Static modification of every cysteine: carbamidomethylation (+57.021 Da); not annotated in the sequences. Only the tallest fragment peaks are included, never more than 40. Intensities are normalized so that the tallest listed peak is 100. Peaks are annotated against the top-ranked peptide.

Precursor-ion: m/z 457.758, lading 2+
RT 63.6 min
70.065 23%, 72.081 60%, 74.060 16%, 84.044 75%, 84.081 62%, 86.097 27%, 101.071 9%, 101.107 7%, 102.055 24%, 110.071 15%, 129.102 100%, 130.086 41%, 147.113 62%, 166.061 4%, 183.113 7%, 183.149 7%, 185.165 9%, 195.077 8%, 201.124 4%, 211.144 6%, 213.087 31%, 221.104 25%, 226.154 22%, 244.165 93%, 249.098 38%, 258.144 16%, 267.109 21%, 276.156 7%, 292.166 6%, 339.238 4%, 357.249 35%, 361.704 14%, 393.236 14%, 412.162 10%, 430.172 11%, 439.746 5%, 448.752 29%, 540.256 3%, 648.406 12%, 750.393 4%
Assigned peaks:
y1 +K 147.113
y3 +PI 357.249
y5 +YK 648.406
y6^2 +H 393.236
b2 +EH 267.109
b3 +Y 430.172
y1-18 129.102
y1-17 130.086
y3-18 339.238
b2-18 249.098
b3-18 412.162
b4-18 540.256
b6-18 750.393
a1 102.055
precursor-18^2 448.752
Imm-P 70.065
Imm-E-18 84.044
Imm-K-17 84.081
Imm-L/I 86.097
Imm-K 101.107
Imm-H 110.071
Rank 1: EHYKPIK (0.95)
PTMs: none
Intensity explained: 64%
Bonds covered: 5 of 6
Order not fixed by the main ion series: P5-I6

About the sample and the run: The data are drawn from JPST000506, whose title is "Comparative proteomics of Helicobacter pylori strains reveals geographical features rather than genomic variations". Sample details: organism: Helicobacter pylori. Enzyme used for proteolysis: trypsin.